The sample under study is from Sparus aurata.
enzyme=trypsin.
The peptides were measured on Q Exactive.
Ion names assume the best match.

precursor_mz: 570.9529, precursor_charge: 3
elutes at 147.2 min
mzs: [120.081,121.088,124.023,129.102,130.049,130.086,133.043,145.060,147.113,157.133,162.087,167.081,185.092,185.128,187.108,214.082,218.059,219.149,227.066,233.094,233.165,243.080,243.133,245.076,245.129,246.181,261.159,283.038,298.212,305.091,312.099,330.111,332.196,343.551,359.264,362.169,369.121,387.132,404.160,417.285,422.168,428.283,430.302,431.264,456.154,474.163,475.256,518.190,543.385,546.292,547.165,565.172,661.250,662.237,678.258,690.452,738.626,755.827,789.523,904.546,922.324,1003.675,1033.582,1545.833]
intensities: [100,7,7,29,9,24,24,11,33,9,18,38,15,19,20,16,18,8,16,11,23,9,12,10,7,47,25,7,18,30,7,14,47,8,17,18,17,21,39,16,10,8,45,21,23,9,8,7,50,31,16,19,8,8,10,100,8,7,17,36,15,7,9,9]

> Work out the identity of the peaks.
147.113 y1+
246.181 y2+
359.264 y3+
430.302 y4+
543.385 y5+
690.452 y6+
789.523 y7+
904.546 y8+
1033.582 y9+
565.172 b5+
678.258 b6+
922.324 b8+
129.102 y1-H2O+
130.086 y1-NH3+
243.080 b2-H2O+
330.111 b3-H2O+
387.132 b4-H2O+
547.165 b5-H2O+
233.094 a2+
145.060 internal-SG
157.133 internal-LA-CO
185.128 internal-LA
218.059 internal-GC(+57.02)
227.066 internal-ED-H2O
233.165 internal-FL-CO
243.133 internal-LE
245.076 internal-ED
261.159 internal-FL
298.212 internal-LAI
305.091 internal-SGC(+57.02)
332.196 internal-FLA
362.169 internal-DVF
431.264 internal-VFLA
475.256 internal-DVFL
518.190 internal-C(+57.02)LED
120.081 imm. F
133.043 imm. C(cam)

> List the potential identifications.
EMSGC(+57.02)LEDVFLAIVK
Confidence: 0.99
Also possible: none

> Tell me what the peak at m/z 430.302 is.
The peak at m/z 430.302 is assigned to y4+, which represents the last 4 residues (AIVK), charge 1+.

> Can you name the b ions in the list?
b5, b6 and b8.

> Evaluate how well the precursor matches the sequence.
Calc. m/z 570.9529, error 0.0 ppm.

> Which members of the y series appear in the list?
y1, y2, y3, y4, y5, y6, y7, y8 and y9.